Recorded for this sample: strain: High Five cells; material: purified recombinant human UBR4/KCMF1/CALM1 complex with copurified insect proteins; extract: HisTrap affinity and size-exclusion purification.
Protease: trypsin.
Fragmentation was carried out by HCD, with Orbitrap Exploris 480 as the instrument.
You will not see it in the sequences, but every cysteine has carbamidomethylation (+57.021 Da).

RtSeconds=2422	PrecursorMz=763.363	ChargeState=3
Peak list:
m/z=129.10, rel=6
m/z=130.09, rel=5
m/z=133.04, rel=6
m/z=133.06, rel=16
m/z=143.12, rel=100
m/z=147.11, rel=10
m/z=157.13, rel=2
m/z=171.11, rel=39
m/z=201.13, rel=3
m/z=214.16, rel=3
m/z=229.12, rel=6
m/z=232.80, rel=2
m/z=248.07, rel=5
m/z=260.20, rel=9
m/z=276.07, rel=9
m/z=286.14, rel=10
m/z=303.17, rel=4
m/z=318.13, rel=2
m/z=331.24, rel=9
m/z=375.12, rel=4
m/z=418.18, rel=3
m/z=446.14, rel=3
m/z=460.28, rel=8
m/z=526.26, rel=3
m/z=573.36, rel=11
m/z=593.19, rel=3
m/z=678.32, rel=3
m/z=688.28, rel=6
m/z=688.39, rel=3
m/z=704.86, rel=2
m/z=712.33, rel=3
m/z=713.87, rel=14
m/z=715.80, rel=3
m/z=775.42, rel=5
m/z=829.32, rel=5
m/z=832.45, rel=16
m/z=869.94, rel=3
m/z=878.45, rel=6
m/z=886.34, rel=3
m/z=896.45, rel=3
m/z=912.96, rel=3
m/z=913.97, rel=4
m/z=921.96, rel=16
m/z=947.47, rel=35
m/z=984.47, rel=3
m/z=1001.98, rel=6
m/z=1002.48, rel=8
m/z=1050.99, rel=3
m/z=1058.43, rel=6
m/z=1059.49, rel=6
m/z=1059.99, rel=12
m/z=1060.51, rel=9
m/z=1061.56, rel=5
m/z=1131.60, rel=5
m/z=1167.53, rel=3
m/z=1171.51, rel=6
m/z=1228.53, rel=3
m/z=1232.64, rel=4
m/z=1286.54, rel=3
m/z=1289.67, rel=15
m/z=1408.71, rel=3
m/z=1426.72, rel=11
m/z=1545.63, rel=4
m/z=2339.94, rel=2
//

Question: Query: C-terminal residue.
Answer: Lysine, written K.

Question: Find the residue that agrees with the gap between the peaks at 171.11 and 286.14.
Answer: A difference of 115.03 is observed; it matches aspartate (D), residue mass 115.03.

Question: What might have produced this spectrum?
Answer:
1. GLDCSTEVHGTALN(deam)GSDIEAIK: 99%

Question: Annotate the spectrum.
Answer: 129.10 is y1-H2O+, 130.09 is y1-NH3+, 133.04 is imm. C(cam), 143.12 is a2+, 147.11 is y1+, 171.11 is b2+, 201.13 is internal LD-CO, 229.12 is internal LD, 248.07 is internal CS, 260.20 is y2+, 276.07 is internal DC, 286.14 is b3+, 318.13 is internal STE, 331.24 is y3+, 375.12 is internal N(deam)GSD, 460.28 is y4+, 573.36 is y5+, 688.39 is y6+, 704.86 is y14-H2O++, 713.87 is y14++, 775.42 is y7+, 832.45 is y8+, 878.45 is y17++, 912.96 is y18-H2O++, 921.96 is y18++, 947.47 is y9+, 1001.98 is y19++, 1002.48 is y19++ isotope, 1059.49 is y20++, 1059.99 is y20++ isotope, 1131.60 is y11+, 1228.53 is b12+, 1232.64 is y12+, 1289.67 is y13+, 1408.71 is y14-H2O+, 1426.72 is y14+

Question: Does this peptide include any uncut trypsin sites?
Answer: It has none.

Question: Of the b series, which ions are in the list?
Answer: b2, b3 and b12.

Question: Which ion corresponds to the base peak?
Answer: The peak at m/z 143.12 is the ion a2+, which here means the first 2 residues (GL), charge 1+, minus CO.

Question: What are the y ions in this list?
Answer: y1, y2, y3, y4, y5, y6, y7, y8, y9, y11, y12, y13, y14, y17, y18, y19 and y20.